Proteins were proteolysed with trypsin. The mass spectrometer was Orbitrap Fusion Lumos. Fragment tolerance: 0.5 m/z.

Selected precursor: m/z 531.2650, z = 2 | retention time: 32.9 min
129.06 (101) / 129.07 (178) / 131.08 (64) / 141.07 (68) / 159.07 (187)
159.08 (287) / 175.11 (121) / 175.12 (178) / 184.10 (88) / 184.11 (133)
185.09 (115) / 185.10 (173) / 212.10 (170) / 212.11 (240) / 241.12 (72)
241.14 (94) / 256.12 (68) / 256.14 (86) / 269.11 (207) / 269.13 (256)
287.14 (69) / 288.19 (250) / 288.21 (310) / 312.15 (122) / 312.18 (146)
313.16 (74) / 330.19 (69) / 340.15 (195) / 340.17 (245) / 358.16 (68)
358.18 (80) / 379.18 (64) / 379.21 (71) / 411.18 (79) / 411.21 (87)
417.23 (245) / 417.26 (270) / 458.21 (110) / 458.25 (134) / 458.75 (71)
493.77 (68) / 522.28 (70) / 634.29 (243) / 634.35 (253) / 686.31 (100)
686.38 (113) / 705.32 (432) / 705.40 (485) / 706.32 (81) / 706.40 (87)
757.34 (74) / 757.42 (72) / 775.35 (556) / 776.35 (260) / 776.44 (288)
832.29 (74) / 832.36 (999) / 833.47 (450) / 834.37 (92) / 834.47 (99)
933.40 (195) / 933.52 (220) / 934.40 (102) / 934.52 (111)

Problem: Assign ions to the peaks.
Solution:
b2+: 129.07
y1+: 175.12
b3-H2O+: 212.11
b4-H2O+: 269.13
b4+: 287.14
y2+: 288.21
a5+: 330.19
b5-H2O+: 340.17
b5+: 358.18
y7-H2O++: 379.21
b6-H2O+: 411.21
y3+: 417.26
y10-H2O++: 493.77
parent-H2O++: 522.28
y6-H2O+: 686.38
y7-H2O+: 757.42
y7+: 775.35
y7+ 13C: 776.35
y8+: 832.36
y8+ 13C: 833.47
y9+: 933.52
y9+ 13C: 934.40

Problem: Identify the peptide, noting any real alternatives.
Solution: GATGAATDELR [firm, 99%]

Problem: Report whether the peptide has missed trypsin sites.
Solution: No missed sites.

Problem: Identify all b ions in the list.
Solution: b2, b4 and b5.